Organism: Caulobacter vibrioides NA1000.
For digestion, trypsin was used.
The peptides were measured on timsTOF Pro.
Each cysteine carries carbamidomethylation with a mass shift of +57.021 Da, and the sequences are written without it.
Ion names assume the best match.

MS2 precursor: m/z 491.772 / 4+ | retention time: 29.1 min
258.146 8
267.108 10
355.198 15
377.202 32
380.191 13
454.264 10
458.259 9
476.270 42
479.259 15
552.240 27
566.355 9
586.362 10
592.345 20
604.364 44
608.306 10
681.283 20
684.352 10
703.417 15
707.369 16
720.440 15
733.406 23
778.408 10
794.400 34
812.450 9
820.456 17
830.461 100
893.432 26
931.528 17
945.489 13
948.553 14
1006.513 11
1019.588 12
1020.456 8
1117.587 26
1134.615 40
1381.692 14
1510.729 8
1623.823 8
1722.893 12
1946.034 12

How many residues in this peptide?
The peptide has 17 residues.

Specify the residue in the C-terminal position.
Residue: lysine (K).

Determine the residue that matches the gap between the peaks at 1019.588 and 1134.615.
Difference 115.027, in line with aspartate (D) (residue mass 115.027).

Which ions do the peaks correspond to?
y3 +TEK = 377.202, y4 +V = 476.270, y5 +K = 604.364, y6 +E = 733.406, y7 +P = 830.461, y8 +D = 945.489, y12 = 1381.692, y13 +E = 1510.729, y14 +I = 1623.823, y15 +V = 1722.893, b6 = 720.440, b8 +LD = 948.553, b9 +A = 1019.588, b10 +D = 1134.615, y2-H2O = 258.146, y4-H2O = 458.259, y5-H2O = 586.362, y7-H2O = 812.450, b5-NH3 = 566.355, b6-NH3 = 703.417, b8-NH3 = 931.528, b10-NH3 = 1117.587, int EH = 267.108, int PEK = 355.198, int IEH = 380.191, int PEKV = 454.264, int VIEH = 479.259, int PEKVTE = 684.352

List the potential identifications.
KIVIEHLDADPEKVTEK
Conf.: high, 99%

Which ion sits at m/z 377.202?
The ion observed at m/z 377.202 is y3. It represents the last 3 residues (TEK), charge 1+.

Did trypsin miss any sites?
2 (after K1 and K13).